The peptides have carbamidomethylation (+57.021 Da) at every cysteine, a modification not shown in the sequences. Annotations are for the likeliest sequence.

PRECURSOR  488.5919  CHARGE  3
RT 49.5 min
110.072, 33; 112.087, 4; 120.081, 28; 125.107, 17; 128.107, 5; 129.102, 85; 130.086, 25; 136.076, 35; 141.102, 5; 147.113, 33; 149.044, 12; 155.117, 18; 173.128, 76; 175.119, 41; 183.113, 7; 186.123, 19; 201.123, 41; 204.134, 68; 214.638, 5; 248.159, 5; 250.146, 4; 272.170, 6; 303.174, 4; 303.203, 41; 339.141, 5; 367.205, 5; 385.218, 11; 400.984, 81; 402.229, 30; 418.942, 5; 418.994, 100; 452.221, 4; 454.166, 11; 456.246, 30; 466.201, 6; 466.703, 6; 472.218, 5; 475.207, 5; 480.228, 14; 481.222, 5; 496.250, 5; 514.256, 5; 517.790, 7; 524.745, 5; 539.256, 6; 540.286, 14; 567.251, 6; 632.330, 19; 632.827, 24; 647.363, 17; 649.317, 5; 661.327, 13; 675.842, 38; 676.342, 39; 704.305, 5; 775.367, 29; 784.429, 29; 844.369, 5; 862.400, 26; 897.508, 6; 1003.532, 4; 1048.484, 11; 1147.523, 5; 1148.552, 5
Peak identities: 147.113 is y1+ +K | 204.134 is y2+ +G | 303.203 is y3+ +V | 647.363 is y7+ | 784.429 is y8+ +H | 897.508 is y9+ +L | 517.790 is y10++ +H | 632.330 is y13++ +GGD | 675.842 is y14++ +S | 201.123 is b2+ +LS | 567.251 is b6+ | 481.222 is b10++ | 129.102 is y1-H2O+ | 130.086 is y1-NH3+ | 186.123 is y2-H2O+ | 183.113 is b2-H2O+ | 472.218 is b10-H2O++ | 173.128 is a2+ | 539.256 is a6+ | 110.072 is immonium H | 632.827 is y13++ isotope | 676.342 is y14++ isotope
Candidate peptides:
#1 LSGGDHLHSGTVVGK 0.99
Calculated mass: 1462.7528 Da
Error: +0.7 ppm
Bond coverage: 10 of 14
Measured neutral mass: 1462.754 Da
Stretches of unproven order: G3-D5, S9-G10, T11-V12

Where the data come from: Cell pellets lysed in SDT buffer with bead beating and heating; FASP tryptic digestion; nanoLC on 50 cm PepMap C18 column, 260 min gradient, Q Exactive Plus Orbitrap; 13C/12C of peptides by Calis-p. Sample details: organism: cyanobacterial consortium (Candidatus Phormidium alkaliphilum with heterotrophic bacteria); material: cell pellet; treatment: 13C-bicarbonate (2% 13C); setting: stirred photobioreactor, 16:8 h light:dark. Protein cleavage by trypsin. Fragmentation type: HCD.